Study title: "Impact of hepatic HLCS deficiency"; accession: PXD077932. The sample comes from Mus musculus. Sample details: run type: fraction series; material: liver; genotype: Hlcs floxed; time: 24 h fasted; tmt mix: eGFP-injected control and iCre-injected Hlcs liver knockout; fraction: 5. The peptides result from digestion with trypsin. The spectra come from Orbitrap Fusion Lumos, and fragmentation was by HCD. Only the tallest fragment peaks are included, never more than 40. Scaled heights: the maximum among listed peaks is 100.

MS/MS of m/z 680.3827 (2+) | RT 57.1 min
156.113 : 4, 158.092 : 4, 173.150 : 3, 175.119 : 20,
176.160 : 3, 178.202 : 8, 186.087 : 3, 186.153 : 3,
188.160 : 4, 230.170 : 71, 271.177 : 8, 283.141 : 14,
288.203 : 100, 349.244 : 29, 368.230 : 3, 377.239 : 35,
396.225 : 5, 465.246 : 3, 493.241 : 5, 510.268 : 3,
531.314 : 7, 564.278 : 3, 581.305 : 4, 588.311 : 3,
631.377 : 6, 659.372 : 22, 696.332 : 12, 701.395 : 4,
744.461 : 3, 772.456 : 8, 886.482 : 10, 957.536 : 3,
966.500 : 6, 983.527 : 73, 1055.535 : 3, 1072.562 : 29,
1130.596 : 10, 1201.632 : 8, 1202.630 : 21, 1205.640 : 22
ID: [+229.1629]-FPGQLNADLR
Reliability: high
Other candidates: -
PTMs: a TMT 6/10/11-plex tag on the N-terminus
Matched intensity: 79%
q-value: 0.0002
Observed mass: 1358.751 Da
Matched peaks: y2 288.203, y9 983.527, cleaved tag 230.170, b1 377.239, b8 1072.562, a1 349.244, b4 659.372, y1 175.119, PGQ internal 283.141, b5 772.456, y2-NH3 271.177, b3 531.314, y9-NH3 966.500, a4 631.377, PGQL internal 396.225, y6 701.395, y1-NH3 158.092, PGQLNA internal 581.305, y5 588.311, PGQLN internal 510.268, b8-NH3 1055.535, b7 957.536, GQ internal 186.087, a5 744.461